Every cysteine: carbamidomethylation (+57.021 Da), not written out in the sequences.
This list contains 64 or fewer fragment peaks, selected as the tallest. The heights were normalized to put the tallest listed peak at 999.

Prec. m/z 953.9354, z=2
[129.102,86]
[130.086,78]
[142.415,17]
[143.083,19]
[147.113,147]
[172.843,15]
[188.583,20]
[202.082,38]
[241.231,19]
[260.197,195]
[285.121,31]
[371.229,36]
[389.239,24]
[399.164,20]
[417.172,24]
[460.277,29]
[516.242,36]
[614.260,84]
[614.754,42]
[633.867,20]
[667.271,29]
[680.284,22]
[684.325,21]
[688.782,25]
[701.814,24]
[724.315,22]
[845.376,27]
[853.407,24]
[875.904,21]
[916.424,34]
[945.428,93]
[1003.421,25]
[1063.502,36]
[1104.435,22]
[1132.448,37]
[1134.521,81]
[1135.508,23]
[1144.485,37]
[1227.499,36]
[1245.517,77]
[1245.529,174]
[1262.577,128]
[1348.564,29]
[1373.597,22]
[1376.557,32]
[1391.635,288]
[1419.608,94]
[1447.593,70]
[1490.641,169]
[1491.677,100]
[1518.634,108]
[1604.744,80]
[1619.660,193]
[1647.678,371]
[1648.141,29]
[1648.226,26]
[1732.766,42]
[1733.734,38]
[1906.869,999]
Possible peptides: not identified

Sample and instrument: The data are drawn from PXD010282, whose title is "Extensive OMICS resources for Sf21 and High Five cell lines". Species listed for the study: Spodoptera frugiperda and Trichoplusia ni. Sample details: strain: High Five; material: cells; extract: tryptic peptides, high pH reversed-phase prefractionated; method: MaxQuant Andromeda peak list, HCD FTMS. The digest was prepared with trypsin. Charge deconvolution was applied to those fragments whose charge was readable.